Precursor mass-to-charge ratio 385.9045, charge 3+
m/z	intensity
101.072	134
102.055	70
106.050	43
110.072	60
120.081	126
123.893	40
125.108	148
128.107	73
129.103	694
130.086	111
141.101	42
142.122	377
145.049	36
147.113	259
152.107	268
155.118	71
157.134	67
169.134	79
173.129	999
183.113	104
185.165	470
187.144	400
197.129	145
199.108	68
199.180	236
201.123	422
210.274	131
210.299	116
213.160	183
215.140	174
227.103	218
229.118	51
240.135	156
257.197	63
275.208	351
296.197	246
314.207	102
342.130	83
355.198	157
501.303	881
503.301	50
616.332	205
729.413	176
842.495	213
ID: LTVLIDPEKK
P(correct): 99%
Mods: none; Chemical formula: C53H94N12O16; Theoretical neutral mass: 1154.6911 Da; Mass error: +0.5 ppm; Matched intensity: 48%
Identified fragments: 102.055 -> imm(E) | 129.103 -> y1-H2O | 130.086 -> y1-NH3 | 147.113 -> y1 | 187.144 -> a2 | 197.129 -> b2-H2O | 215.140 -> b2 | 257.197 -> y2-H2O | 275.208 -> y2 | 296.197 -> b3-H2O | 314.207 -> b3 | 342.130 -> int DPE | 355.198 -> int PEK | 501.303 -> y4 | 616.332 -> y5 | 729.413 -> y6 | 842.495 -> y7

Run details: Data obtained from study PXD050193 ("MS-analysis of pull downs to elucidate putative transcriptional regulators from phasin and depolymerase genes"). The sample was prepared from Cupriavidus necator H16. Sample conditions: strain: Re2058/pCB113 (derived from H16); material: promoter pull-down eluate from crude protein extract; medium: mineral salts medium with canola oil and urea; treatment: promoter DNA pull-down. Peptides were produced with trypsin as the protease. Instrument: Q Exactive HF. Peaks come from MaxQuant's processed lists, in which most multiply charged fragments are given as 1+.